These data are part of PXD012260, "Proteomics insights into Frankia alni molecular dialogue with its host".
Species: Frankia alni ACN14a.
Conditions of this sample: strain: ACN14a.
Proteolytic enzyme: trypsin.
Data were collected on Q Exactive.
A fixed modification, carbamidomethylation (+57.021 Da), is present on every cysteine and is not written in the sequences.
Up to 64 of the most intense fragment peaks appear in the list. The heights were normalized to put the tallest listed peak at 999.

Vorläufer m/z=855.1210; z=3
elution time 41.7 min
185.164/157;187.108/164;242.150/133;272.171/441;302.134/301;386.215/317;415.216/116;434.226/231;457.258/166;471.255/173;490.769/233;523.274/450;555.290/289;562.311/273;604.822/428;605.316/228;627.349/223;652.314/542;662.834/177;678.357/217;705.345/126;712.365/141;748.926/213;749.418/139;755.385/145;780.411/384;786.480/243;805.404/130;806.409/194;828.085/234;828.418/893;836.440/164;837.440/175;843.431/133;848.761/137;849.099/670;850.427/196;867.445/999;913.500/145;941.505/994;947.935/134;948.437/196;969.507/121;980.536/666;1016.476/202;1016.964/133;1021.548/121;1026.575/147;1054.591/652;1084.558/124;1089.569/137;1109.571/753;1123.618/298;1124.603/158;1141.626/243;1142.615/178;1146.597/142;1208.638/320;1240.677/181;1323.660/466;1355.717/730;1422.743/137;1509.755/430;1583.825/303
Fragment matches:
187.108: internal-SV
272.171: y2
302.134: internal-SVD
386.215: y3
415.216: internal-ISVD
434.226: y7^2
471.255: b8^2
490.769: y8^2
523.274: y4
555.290: y9^2
562.311: b10-18^2
604.822: y10^2
627.349: b5
652.314: y5
678.357: b12^2
755.385: y13^2
780.411: y6
828.418: b7
850.427: y7-17
867.445: y7
941.505: b8
980.536: y8
1054.591: b9
1089.569: b19^2
1109.571: y9
1123.618: b10-18
1124.603: b10-17
1141.626: b10
1146.597: b20^2
1208.638: y10
1240.677: b11
1323.660: y11
1355.717: b12
1422.743: y12
1509.755: y13
1583.825: b14
Suggested sequence: LERLDSNIISVDVELSKEHNPR
Reliability: 0.99
Elemental formula: C109H183N33O38
Calculated mass: 2562.3402 Da
Precursor mass error: +0.4 ppm
Intensity explained: 73%
Protein match: Ribosome hibernation promoting factor (hpf, Q0RR58)
Protein positions: 30-51
Observed mass: 2562.341 Da
Order taken from the database: L1-D5, S6-N7, P21-R22